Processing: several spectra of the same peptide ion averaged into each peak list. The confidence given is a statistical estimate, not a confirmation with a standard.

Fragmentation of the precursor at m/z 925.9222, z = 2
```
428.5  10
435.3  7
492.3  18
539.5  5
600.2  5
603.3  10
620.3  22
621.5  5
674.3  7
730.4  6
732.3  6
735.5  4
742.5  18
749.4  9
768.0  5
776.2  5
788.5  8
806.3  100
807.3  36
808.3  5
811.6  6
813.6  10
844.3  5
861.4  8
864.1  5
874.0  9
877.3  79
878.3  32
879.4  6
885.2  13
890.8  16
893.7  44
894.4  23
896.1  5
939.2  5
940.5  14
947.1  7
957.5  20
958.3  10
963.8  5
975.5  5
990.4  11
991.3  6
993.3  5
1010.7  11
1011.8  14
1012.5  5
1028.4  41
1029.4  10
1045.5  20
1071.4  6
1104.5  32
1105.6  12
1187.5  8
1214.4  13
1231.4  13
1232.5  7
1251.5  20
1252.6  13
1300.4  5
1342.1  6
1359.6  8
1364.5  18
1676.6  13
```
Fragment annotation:
- 435.3: y3
- 492.3: y4
- 600.2: b6
- 603.3: y5-NH3
- 620.3: y5
- 732.3: y6-NH3
- 749.4: y6
- 806.3: y7
- 807.3: y7 isotope
- 844.3: b8-NH3
- 861.4: b8
- 877.3: y8
- 878.3: y8 isotope
- 990.4: y9
- 991.3: y9 isotope
- 1028.4: b10-NH3
- 1029.4: b10-NH3 isotope
- 1045.5: b10
- 1104.5: y10
- 1105.6: y10 isotope
- 1214.4: b12-NH3
- 1231.4: b12
- 1232.5: b12 isotope
- 1251.5: y11
- 1252.6: y11 isotope
- 1359.6: b13
- 1364.5: y12
- 1676.6: b16
Candidate sequences:
- GNEGEIM(ox)NLAGEQGLM(ox)R (confident, 99%)
Molecular formula: C73H123N23O29S2
Share of listed intensity explained: 63%
Source protein: Probable thiamine biosynthetic bifunctional enzyme (thi4, P40386)
Residues: 356-372
Stretches of unproven order: G1-E5, L15-M16

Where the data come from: The sample under study is from Schizosaccharomyces pombe. Note that fragmentation was by CID. Fragment tolerance: 0.5 m/z.